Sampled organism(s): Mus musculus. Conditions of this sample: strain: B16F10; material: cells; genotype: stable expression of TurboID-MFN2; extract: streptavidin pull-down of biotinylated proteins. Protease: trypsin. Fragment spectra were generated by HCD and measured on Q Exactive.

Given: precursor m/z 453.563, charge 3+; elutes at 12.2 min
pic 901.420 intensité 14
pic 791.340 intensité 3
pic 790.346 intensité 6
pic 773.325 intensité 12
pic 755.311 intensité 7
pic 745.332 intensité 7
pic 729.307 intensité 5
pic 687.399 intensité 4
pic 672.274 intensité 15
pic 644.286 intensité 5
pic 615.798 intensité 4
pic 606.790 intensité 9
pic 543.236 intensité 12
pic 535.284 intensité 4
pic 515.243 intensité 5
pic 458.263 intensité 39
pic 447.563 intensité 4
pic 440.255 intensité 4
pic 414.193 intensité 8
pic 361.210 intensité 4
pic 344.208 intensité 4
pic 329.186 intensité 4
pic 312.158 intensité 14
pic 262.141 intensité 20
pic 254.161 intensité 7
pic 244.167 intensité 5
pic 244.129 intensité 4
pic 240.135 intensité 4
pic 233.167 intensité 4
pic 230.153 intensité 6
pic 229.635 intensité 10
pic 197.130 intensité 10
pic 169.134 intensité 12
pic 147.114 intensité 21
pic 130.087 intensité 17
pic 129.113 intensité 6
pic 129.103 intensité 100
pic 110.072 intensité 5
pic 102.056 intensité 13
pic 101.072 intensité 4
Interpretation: RPC(cam)EETKPVDK [near certain, 99%]
Modifications: carbamidomethylation on C3; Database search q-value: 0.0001; Source protein: E3 ubiquitin-protein ligase RBBP6 (Rbbp6, P97868); Residues: 1553-1563; Species: Mus musculus; Order not shown by the fragments: R1-P2
Assigned peaks:
  129.103 y1-H2O+
  458.263 y4+
  147.114 y1+
  262.141 y2+
  130.087 y1-NH3+
  672.274 b5+
  312.158 int(PVD)
  901.420 b7+
  102.056 E immonium
  169.134 int(PV-CO)
  543.236 b4+
  773.325 b6+
  197.130 int(PV)
  229.635 y4++
  606.790 b10++
  414.193 b3+
  755.311 b6-H2O+
  254.161 b2+
  745.332 a6+
  230.153 int(TK)
  129.113 a1+
  515.243 a4+
  644.286 a5+
  687.399 y6+
  440.255 y4-H2O+
  344.208 y6++
  244.129 y2-H2O+
  361.210 y3+
  447.563 prec-H2O+++